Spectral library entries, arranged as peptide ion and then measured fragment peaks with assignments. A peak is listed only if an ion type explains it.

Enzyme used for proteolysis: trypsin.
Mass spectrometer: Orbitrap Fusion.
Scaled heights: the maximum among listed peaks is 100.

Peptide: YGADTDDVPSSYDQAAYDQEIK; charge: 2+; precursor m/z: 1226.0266
	217.080 = 4.6 "internal DT"
	407.155 = 15.0 "b4"
	517.296 = 7.2 "y4"
	550.213 = 6.8 "internal PSSYD"
	623.229 = 13.6 "b6"
	632.327 = 11.5 "y5"
	720.247 = 24.3 "b7-H2O"
	738.258 = 26.3 "b7"
	795.383 = 19.0 "y6"
	807.860 = 5.5 "y14++"
	809.329 = 14.2 "a8"
	819.316 = 18.2 "b8-H2O"
	837.325 = 32.8 "b8"
	866.424 = 14.7 "y7"
	937.453 = 8.1 "y8"
	1065.516 = 12.6 "y9"
	1180.546 = 10.1 "y10"
	1343.598 = 8.0 "y11"
	1430.644 = 6.0 "y12"
	1517.661 = 8.1 "y13"
	1596.724 = 6.1 "y14-H2O"
	1597.705 = 5.8 "y14-NH3"
	1614.724 = 100.0 "y14"
Certainty: 0.99